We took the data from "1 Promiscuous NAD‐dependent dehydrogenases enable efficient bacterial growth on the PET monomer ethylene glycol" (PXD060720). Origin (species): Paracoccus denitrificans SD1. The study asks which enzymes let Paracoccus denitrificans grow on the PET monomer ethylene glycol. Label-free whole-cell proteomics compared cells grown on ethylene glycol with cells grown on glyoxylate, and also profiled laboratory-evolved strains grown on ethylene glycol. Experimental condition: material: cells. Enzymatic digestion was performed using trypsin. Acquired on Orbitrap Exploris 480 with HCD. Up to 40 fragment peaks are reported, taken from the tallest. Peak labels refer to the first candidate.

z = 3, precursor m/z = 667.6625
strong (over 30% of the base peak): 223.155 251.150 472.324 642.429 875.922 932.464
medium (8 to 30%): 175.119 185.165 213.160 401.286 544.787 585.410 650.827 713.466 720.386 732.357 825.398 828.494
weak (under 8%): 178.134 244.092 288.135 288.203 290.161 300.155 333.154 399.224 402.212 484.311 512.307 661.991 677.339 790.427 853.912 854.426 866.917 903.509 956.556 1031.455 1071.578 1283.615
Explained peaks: y1 +R 175.119, y6 720.386, y8 +PD 932.464, y9²⁺ +R 544.787, y11²⁺ +PD 650.827, y12²⁺ +Y 732.357, y13²⁺ +W 825.398, y14²⁺ +T 875.922, b2 +HI 251.150, y3-NH3 402.212, y11-NH3 1283.615, y14-H2O²⁺ 866.917, a2 223.155, prec-NH3³⁺ 661.991, TW internal 288.135
Candidate: HITWYPDRPDVMAPFR
Estimated probability: 0.99
PTMs: none | Elemental formula: C93H133N25O23S | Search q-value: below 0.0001 | Precursor neutral mass: 1999.966 Da | Stretches of unproven order: H1-I2, P6-D7, P9-D10, V11-F15